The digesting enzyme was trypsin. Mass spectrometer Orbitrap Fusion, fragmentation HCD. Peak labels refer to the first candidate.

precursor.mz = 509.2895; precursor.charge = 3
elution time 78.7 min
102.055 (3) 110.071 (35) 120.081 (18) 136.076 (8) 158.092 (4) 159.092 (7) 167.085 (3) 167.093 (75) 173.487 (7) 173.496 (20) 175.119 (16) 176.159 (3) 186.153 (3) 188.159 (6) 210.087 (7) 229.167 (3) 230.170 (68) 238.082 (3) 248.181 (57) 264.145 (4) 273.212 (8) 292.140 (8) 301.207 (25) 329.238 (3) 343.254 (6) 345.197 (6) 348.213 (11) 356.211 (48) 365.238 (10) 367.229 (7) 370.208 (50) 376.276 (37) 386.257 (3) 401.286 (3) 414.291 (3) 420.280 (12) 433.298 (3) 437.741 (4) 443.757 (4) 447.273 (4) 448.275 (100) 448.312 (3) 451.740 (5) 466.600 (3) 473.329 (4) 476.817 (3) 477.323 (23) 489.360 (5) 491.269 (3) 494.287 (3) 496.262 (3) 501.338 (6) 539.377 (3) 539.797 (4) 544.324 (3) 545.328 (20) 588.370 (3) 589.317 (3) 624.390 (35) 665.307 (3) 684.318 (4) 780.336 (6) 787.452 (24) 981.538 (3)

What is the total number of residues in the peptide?
Number of residues: 8.

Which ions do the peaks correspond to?
y_1 376.276; y_2 477.323; y_3 624.390; y_4 787.452; y_5 981.538; y_5²⁺ 491.269; y_6²⁺ 539.797; b_1 301.207; b_2 448.275; b_3 545.328; b_4²⁺ 370.208; b_5²⁺ 451.740; a_1 273.212; a_2 420.280; PH(cam)-CO internal 264.145; PH(cam) internal 292.140; imm H 110.071; imm F 120.081; imm Y 136.076; cleaved tag 230.170

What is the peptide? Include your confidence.
(tmt)-AFPH(cam)YFTK(tmt)
Match confidence: very likely
Other candidates: none

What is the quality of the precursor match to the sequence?
Theoretical m/z 509.2904; mass error -1.8 ppm.